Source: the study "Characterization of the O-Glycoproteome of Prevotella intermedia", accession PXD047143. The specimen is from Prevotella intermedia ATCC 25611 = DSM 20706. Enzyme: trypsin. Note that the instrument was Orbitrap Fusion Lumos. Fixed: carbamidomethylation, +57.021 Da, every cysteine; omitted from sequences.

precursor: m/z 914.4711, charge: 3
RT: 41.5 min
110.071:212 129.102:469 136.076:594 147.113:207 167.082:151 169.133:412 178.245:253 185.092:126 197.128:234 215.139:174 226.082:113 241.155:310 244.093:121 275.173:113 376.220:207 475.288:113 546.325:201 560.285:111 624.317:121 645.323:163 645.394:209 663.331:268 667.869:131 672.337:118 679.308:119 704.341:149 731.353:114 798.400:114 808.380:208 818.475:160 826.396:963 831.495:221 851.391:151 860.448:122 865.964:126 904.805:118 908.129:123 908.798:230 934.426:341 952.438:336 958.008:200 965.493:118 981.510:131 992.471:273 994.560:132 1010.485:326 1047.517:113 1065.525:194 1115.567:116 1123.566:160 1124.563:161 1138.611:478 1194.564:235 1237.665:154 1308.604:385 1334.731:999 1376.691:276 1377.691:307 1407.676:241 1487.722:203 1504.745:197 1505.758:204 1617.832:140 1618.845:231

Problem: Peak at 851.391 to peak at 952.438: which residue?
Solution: The spacing of 101.047 matches threonine (T), whose residue mass is 101.048.

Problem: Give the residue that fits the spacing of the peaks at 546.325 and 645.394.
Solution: It works out to 99.069, which fits valine (V) (residue mass 99.068).

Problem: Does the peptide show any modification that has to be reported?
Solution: Modifications to report: none.

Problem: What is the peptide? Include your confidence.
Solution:
#1 KTDNGYTATIENVPVGSYSVVAVGTAK (98%)

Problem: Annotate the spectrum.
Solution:
* 147.113 = y1
* 376.220 = y4
* 475.288 = y5
* 546.325 = y6
* 645.394 = y7
* 831.495 = y9
* 994.560 = y10
* 1138.611 = y12
* 1334.731 = y14
* 667.869 = y14^2
* 679.308 = b6
* 851.391 = b8
* 952.438 = b9
* 1065.525 = b10
* 1194.564 = b11
* 1308.604 = b12
* 1407.676 = b13
* 704.341 = b13^2
* 129.102 = y1-H2O
* 934.426 = b9-H2O
* 1047.517 = b10-H2O
* 908.798 = precursor-NH3^3
* 169.133 = int(VP-CO)
* 197.128 = int(VP)
* 215.139 = int(TI)
* 226.082 = int(EN-H2O)
* 244.093 = int(EN)
* 136.076 = immonium Y

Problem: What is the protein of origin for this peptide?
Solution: DUF4876 domain-containing protein (CTM50_11505, A0A2D3NDT5), residues 73 to 99; it is shared, with other genes numbering 7.

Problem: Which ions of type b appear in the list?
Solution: b6, b8, b9, b10, b11, b12 and b13.

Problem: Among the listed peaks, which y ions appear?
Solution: y1, y4, y5, y6, y7, y9, y10, y12 and y14.

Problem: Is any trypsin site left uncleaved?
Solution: The enzyme failed to cut after K1, giving a count of 1.